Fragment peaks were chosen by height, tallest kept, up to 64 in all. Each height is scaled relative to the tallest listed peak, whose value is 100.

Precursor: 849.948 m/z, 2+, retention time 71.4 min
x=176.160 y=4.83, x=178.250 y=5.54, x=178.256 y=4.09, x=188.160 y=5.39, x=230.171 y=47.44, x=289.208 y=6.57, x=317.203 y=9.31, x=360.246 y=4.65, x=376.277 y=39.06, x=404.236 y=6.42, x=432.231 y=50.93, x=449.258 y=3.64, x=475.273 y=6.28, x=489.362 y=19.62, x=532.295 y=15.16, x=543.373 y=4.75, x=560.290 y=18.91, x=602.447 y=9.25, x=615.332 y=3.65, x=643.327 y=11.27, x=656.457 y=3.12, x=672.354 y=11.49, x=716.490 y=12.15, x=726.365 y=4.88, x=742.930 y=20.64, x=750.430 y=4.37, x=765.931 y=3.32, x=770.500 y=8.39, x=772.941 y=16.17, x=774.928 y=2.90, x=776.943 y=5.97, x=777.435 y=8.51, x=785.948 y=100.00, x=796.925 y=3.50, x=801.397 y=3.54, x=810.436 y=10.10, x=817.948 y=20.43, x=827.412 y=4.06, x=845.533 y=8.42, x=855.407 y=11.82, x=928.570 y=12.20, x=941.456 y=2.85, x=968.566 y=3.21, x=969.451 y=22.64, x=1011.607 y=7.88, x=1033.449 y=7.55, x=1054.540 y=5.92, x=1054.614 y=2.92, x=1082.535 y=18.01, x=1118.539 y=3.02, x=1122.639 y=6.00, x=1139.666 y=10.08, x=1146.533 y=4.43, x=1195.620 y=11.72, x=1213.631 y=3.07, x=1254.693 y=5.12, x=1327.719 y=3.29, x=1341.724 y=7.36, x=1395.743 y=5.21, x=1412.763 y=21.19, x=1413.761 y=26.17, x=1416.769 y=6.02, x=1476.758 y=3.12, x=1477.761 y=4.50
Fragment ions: 376.28 -> y(1); 489.36 -> y(2); 602.45 -> y(3); 716.49 -> y(4); 845.53 -> y(5); 317.20 -> b(1); 432.23 -> b(2); 560.29 -> b(3); 928.57 -> y(6)-CH4SO; 643.33 -> b(4)-CH4SO; 1033.45 -> b(7)-CH4SO; 1146.53 -> b(8)-CH4SO; 289.21 -> a(1); 404.24 -> a(2); 532.30 -> a(3); 817.95 -> precursor-CH4SO^2; 230.17 -> tag ion
Peptide: [TMT6plex]-SDQM[Oxidation]M[Oxidation]ENLLK[TMT6plex] (almost certain)
Theoretical neutral mass: 1697.8734 Da; Intensity explained: 40%; Cleavages seen: 8 of 9; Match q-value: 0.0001; Source protein: Adenylosuccinate lyase (Dhaf_4928, B8G0I6); Position in protein: 339-348; Measured neutral mass: 1697.881 Da; Residues the ladder does not order: none

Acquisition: Sample origin: Desulfitobacterium hafniense DCB-2. Sample details: strain: DCB-2; material: cells; extract: OFF-Gel peptide fraction; fraction: 01. The enzyme used for digestion was trypsin. Setup: Orbitrap Fusion Lumos, HCD.